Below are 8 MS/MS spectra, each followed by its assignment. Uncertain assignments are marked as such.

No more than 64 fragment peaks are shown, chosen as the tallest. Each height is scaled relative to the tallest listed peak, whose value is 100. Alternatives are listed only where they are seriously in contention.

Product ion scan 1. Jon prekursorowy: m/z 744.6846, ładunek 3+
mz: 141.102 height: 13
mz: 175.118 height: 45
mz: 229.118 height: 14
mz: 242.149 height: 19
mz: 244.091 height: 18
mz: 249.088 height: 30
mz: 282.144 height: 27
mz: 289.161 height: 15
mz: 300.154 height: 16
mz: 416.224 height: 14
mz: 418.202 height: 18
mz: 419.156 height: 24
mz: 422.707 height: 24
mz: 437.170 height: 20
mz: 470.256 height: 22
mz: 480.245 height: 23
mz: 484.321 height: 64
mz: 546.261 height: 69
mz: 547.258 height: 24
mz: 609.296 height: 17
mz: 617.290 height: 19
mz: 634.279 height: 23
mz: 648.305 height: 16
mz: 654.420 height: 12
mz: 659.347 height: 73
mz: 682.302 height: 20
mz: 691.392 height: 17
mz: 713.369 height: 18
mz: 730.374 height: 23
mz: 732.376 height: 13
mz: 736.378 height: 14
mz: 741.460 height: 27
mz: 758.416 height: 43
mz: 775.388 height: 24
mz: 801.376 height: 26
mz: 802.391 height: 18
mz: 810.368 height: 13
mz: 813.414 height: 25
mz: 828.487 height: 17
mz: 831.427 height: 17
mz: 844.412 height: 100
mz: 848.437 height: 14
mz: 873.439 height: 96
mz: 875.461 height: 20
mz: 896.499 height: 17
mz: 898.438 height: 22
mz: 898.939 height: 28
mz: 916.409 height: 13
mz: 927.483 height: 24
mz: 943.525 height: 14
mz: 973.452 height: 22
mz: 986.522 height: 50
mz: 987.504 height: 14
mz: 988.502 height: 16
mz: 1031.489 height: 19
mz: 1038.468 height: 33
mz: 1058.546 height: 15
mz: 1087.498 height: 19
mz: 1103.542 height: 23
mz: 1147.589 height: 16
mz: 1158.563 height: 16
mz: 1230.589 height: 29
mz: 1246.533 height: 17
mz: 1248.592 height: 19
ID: M[+15.9949]TTSPPK[+42.0106]DSDQLDVIQENR
Confidence: very high, 98%
Formula: C91H150N26O37S
Monoisotopic mass: 2231.0376 Da
Fragment assignments: 175.12: y(1), 289.16: y(2), 418.20: y(3), 546.26: y(4), 659.35: y(5), 758.42: y(6), 873.44: y(7), 986.52: y(8), 898.44: y(15)++, 249.09: b(2), 437.17: b(4), 801.38: b(7), 916.41: b(8), 1246.53: b(11), 419.16: b(4)-H2O, 282.14: int SPP, 470.26: int VIQE, 480.25: int PPK[+42.0106]D, 682.30: int PPK[+42.0106]DSD, 898.94: y(15)++ 13C

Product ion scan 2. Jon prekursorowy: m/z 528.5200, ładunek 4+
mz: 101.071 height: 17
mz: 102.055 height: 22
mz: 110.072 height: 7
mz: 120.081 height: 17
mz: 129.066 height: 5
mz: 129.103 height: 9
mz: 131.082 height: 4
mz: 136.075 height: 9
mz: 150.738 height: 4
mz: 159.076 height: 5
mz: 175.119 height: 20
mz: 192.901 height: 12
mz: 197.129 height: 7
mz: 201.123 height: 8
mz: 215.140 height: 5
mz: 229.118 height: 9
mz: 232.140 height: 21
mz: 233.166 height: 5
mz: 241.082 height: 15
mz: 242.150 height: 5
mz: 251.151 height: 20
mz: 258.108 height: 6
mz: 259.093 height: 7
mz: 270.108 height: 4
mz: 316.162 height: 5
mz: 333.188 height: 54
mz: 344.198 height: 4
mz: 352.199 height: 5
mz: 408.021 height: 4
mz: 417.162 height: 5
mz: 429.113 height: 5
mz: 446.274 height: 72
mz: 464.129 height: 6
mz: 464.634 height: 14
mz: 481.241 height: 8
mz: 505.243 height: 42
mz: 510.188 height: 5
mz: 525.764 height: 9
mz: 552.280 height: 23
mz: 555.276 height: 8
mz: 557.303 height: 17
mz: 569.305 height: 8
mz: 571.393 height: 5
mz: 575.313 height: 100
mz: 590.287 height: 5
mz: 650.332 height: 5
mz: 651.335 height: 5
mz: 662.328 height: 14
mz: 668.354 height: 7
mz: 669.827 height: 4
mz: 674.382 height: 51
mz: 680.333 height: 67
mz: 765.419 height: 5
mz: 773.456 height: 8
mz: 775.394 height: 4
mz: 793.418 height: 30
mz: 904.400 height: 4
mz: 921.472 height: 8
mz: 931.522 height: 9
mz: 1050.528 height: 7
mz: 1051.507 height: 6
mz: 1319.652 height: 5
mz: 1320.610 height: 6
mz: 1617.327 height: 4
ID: LHTEAQIQ[+0.9840]EEGTVVELTGR
Confidence: low, 50%
Other contenders: LHTEAQIQEEGTVVELTGR as its M+1 isotope - low, 50%
Fragment assignments (first sequence): 175.12: y(1), 232.14: y(2), 333.19: y(3), 446.27: y(4), 575.31: y(5), 674.38: y(6), 773.46: y(7), 931.52: y(9), 251.15: b(2), 352.20: b(3), 481.24: b(4), 552.28: b(5), 680.33: b(6), 793.42: b(7), 1051.51: b(9), 316.16: y(3)-NH3, 557.30: y(5)-H2O, 662.33: b(6)-H2O, 1320.61: b(12)-H2O, 131.08: int GT-CO, 159.08: int GT, 197.13: int LT-H2O, 201.12: int TV, 215.14: int LT, 229.12: int VE, 241.08: int Q[+0.9840]E-H2O, 242.15: int QI, 259.09: int Q[+0.9840]E, 417.16: int EEGT, 101.07: imm. Q, 102.06: imm. E, 110.07: imm. H

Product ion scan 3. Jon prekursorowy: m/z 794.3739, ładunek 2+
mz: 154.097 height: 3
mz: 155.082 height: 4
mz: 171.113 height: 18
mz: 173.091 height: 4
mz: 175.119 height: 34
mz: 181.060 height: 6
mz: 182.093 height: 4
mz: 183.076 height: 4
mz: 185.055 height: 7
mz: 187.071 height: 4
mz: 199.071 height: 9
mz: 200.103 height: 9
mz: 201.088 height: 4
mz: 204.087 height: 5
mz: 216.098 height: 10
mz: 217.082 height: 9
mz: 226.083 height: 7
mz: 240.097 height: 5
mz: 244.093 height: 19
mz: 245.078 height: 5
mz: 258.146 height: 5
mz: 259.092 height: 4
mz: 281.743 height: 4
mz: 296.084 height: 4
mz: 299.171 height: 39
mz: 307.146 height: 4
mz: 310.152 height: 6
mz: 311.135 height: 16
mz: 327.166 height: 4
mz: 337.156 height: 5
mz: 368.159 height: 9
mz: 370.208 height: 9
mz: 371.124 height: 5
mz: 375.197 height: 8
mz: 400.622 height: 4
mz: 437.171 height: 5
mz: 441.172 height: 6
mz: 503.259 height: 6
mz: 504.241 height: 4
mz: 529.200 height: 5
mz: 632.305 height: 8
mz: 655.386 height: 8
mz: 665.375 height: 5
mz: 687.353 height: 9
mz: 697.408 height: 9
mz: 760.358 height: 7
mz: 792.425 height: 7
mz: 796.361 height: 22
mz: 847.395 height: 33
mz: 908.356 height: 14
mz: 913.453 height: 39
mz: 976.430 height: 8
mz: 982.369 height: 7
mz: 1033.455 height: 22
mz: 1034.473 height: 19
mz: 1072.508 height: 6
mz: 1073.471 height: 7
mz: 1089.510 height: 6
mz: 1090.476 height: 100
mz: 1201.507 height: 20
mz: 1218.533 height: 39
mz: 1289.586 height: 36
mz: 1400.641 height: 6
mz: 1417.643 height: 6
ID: AVQAQGGESQQEAQ[+0.9840]R
Confidence: high, 95%
Formula: C62H102N22O27
Monoisotopic mass: 1586.7285 Da
Fragment assignments: 175.12: y(1), 375.20: y(3), 504.24: y(4), 632.31: y(5), 760.36: y(6), 847.40: y(7), 976.43: y(8), 1033.46: y(9), 1090.48: y(10), 1218.53: y(11), 1289.59: y(12), 1417.64: y(13), 171.11: b(2), 299.17: b(3), 370.21: b(4), 1201.51: y(11)-NH3, 173.09: int EA-CO, 183.08: int EA-H2O, 187.07: int GE, 199.07: int ES-H2O, 200.10: int QA, 201.09: int EA, 216.10: int SQ, 217.08: int ES, 226.08: int GGE-H2O, 244.09: int GGE

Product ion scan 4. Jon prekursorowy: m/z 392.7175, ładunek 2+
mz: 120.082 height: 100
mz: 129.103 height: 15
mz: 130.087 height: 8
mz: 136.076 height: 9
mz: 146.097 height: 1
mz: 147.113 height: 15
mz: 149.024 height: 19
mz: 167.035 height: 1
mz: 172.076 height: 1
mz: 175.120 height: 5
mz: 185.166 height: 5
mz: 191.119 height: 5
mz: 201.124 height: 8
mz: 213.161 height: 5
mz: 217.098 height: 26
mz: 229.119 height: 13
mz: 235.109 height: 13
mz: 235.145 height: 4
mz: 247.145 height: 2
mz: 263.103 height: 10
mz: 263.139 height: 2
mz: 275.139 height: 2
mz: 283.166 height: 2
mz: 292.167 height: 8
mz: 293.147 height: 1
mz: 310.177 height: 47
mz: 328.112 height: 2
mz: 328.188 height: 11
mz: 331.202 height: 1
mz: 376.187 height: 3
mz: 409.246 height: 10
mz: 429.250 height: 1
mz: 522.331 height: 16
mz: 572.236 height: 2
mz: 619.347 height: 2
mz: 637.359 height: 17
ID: FDLVYK
Confidence: very high, 99%
Formula: C39H57N7O10
Monoisotopic mass: 783.4167 Da
Fragment assignments: 147.11: y(1), 310.18: y(2), 409.25: y(3), 522.33: y(4), 637.36: y(5), 263.10: b(2), 376.19: b(3), 129.10: y(1)-H2O, 130.09: y(1)-NH3, 292.17: y(2)-H2O, 293.15: y(2)-NH3, 619.35: y(5)-H2O, 235.11: a(2), 185.17: int LV-CO, 201.12: int DL-CO, 213.16: int LV, 229.12: int DL, 235.15: int VY-CO, 263.14: int VY, 328.19: int DLV, 120.08: imm. F, 136.08: imm. Y

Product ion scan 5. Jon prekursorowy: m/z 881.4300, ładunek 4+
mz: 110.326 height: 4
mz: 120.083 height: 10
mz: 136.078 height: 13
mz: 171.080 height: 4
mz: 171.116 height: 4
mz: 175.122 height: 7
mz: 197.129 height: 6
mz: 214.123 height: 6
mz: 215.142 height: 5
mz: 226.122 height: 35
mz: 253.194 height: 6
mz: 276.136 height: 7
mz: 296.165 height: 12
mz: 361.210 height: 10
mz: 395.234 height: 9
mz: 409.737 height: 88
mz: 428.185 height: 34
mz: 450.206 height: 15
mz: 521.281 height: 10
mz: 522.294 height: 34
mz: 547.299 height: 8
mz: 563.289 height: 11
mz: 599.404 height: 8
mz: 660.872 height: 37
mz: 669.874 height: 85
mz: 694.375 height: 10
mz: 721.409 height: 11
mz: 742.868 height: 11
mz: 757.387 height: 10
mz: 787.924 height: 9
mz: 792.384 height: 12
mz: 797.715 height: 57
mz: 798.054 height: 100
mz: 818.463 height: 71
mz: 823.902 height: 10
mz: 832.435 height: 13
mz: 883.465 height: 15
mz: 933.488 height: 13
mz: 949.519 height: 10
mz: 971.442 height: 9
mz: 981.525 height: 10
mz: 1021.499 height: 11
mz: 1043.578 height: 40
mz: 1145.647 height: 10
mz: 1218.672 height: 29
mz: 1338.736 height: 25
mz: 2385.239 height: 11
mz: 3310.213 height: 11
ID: SSFQITSVTTDYEGPGSPGASDPPTPQPPTGPPPR
Confidence: low, 60%
Fragment assignments: 175.12: y(1), 721.41: y(7), 361.21: y(7)++, 818.46: y(8), 409.74: y(8)++, 1043.58: y(10), 522.29: y(10)++, 1338.74: y(13), 669.87: y(13)++, 883.47: y(18)++, 450.21: b(4), 563.29: b(5), 660.87: y(13)-H2O++, 832.44: b(8)-H2O, 933.49: b(9)-H2O, 215.14: int IT, 226.12: int PQ, 296.17: int PPT, 428.19: int PGASD, 521.28: int PPTPQ, 547.30: int PPTGPP, 120.08: imm. F, 136.08: imm. Y

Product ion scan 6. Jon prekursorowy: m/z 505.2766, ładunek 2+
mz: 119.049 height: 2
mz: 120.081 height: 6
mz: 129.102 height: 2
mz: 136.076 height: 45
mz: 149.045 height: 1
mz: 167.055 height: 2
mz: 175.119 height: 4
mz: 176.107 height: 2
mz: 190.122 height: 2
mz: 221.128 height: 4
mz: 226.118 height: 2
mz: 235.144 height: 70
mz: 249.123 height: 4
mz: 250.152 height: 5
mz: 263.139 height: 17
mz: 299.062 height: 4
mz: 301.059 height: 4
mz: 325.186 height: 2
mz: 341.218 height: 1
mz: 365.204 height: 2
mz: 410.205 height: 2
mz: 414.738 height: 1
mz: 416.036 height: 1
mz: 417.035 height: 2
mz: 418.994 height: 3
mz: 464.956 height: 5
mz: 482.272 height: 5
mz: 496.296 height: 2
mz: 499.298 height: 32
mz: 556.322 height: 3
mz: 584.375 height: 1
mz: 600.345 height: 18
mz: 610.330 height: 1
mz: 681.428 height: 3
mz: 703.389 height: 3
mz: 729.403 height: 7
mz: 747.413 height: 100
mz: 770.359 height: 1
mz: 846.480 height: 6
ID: YVFTPQVR
Confidence: very high, 99%
Formula: C48H72N12O12
Monoisotopic mass: 1008.5393 Da
Fragment assignments: 175.12: y(1), 499.30: y(4), 250.15: y(4)++, 600.35: y(5), 747.41: y(6), 846.48: y(7), 263.14: b(2), 410.21: b(3), 482.27: y(4)-NH3, 729.40: y(6)-H2O, 365.20: y(6)-H2O++, 414.74: y(7)-H2O++, 235.14: a(2), 221.13: int FT-CO, 226.12: int PQ, 249.12: int FT, 325.19: int PQV, 120.08: imm. F, 136.08: imm. Y

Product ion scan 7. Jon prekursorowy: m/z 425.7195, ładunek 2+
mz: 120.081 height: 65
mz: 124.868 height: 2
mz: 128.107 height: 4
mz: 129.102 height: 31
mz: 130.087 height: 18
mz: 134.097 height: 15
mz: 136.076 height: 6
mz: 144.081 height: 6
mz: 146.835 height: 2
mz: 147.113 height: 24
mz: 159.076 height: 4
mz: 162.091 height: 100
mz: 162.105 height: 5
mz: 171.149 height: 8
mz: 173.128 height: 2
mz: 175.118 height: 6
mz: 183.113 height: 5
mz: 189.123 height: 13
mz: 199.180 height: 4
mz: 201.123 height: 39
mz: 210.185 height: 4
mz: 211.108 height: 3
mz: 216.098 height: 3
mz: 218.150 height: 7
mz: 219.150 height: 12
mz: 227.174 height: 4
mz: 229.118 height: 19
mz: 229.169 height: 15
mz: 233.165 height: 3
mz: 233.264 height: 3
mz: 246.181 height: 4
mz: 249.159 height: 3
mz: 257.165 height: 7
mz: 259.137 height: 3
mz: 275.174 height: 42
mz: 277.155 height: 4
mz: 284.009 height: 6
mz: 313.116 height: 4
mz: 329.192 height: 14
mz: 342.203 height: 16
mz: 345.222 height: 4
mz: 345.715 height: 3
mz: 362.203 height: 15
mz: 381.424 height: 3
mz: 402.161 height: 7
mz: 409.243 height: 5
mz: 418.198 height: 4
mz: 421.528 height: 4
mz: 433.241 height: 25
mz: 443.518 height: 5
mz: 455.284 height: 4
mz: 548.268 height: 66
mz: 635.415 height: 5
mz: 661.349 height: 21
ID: [+42.0106]-FLDASGAK
Confidence: very high, 99%
Formula: C38H59N9O13
Monoisotopic mass: 849.4232 Da
Fragment assignments: 147.11: y(1), 218.15: y(2), 275.17: y(3), 362.20: y(4), 433.24: y(5), 548.27: y(6), 661.35: y(7), 418.20: b(3), 129.10: y(1)-H2O, 130.09: y(1)-NH3, 201.12: y(2)-NH3, 162.09: a(1), 159.08: int AS, 216.10: int ASG, 229.12: int LD, 120.08: imm. F

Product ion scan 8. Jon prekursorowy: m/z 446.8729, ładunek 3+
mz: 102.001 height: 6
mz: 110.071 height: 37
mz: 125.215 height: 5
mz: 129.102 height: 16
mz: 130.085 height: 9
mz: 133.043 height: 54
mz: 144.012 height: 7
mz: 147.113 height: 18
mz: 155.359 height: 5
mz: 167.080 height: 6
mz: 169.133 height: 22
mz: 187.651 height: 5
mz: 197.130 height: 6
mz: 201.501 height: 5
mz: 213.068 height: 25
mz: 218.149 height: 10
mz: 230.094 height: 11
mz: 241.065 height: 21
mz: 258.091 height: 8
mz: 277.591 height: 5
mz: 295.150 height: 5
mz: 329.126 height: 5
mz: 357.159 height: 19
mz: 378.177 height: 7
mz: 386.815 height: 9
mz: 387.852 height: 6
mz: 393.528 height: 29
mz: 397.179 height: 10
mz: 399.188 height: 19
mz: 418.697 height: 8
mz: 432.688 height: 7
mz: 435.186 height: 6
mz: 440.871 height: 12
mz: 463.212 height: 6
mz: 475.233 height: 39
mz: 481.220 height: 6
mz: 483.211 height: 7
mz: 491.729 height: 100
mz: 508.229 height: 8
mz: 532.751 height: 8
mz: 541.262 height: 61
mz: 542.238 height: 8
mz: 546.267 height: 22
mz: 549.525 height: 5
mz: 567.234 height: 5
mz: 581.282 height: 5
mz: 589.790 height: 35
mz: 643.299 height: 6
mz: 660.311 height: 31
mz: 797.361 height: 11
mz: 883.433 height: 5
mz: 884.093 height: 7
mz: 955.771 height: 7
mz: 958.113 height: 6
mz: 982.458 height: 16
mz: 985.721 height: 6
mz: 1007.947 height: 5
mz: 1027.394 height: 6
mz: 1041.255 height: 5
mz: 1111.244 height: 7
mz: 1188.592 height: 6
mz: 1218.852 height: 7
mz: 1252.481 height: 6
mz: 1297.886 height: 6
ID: C[+57.0215]PVGGAHNAPC[+57.0215]AK
Confidence: very high, 99%
Formula: C54H87N19O17S2
Monoisotopic mass: 1337.5969 Da
Fragment assignments: 147.11: y(1), 218.15: y(2), 378.18: y(3), 475.23: y(4), 546.27: y(5), 660.31: y(6), 797.36: y(7), 399.19: y(7)++, 463.21: y(9)++, 982.46: y(10), 491.73: y(10)++, 541.26: y(11)++, 589.79: y(12)++, 393.53: y(12)+++, 258.09: b(2), 357.16: b(3), 542.24: b(6), 397.18: b(8)++, 432.69: b(9)++, 481.22: b(10)++, 129.10: y(1)-H2O, 130.09: y(1)-NH3, 483.21: y(10)-NH3++, 532.75: y(11)-NH3++, 581.28: y(12)-NH3++, 133.04: a(1), 230.09: a(2), 440.87: precursor-H2O+++, 169.13: int PV-CO, 197.13: int PV, 329.13: int APC[+57.0215], 110.07: imm. H

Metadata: This one is from Homo sapiens. Digestion enzyme: trypsin. Fragmentation mode: HCD.